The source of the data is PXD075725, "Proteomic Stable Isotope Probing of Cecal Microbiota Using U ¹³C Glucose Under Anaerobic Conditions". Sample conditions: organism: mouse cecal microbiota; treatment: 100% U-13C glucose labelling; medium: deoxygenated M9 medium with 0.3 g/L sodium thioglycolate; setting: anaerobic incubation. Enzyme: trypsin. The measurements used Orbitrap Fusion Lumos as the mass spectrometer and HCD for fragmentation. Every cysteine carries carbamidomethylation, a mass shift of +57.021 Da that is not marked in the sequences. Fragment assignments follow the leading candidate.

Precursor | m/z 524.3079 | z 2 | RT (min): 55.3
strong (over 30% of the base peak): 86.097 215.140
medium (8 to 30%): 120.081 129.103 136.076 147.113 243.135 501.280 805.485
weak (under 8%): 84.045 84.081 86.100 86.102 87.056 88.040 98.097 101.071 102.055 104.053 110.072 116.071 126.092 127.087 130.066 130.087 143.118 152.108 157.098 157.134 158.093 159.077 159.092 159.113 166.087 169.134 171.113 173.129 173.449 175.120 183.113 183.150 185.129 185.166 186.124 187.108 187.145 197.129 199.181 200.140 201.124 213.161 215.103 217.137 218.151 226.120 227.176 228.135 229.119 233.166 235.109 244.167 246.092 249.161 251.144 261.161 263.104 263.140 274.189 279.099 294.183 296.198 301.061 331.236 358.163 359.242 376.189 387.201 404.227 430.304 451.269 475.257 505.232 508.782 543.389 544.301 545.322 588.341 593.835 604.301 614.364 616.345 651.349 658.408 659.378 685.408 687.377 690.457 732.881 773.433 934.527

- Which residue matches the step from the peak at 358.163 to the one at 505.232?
  That is a gap of 147.069, so it matches phenylalanine (F) (residue mass 147.068).

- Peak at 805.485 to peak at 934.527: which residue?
  Delta = 129.042; match: glutamate (E) (residue mass 129.043).

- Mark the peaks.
  y1 at 147.113; y2 at 218.151; y3 at 331.236; y4 at 430.304; y5 at 543.389; y6 at 690.457; y7 at 805.485; y8 at 934.527; b2 at 243.135; b3 at 358.163; b4 at 505.232; y1-18 at 129.103; y1-17 at 130.087; y2-18 at 200.140; y2-17 at 201.124; a2 at 215.140; internal IA-28 at 157.134; internal IA at 185.129; internal LV-28 at 185.166; internal LV at 213.161; internal FL-28 at 233.166; internal DF-28 at 235.109; internal FL at 261.161; internal DF at 263.104; internal DFL at 376.189; internal DFLV at 475.257; Imm-E-18 at 84.045; Imm-K-17 at 84.081; Imm-L/I at 86.097; Imm-D at 88.040; Imm-E at 102.055; Imm-F at 120.081

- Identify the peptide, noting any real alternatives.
  LEDFLVIAK, probability 99%